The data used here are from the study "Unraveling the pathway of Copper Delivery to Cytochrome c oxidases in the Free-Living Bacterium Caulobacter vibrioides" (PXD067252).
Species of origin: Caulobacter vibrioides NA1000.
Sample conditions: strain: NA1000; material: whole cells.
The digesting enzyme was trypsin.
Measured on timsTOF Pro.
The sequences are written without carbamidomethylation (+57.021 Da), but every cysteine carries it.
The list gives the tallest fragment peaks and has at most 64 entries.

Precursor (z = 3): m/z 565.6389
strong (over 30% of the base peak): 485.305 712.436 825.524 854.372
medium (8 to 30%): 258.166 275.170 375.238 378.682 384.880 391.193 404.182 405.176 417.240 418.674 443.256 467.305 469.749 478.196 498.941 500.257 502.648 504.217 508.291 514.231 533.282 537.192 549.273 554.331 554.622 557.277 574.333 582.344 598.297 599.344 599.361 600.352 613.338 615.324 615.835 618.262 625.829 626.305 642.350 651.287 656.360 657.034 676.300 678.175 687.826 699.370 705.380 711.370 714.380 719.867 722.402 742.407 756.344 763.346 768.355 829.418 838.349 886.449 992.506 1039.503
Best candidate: NPATAHMFIINPLAGK (high, 90%)
Mods: none
Calculated monoisotopic mass: 1693.8974 Da
Bonds covered: 7 of 15
Matched peaks:
y3 275.170
y5 485.305
y6 599.344
y7 712.436
y8 825.524
y12^2 656.360
y14^2 742.407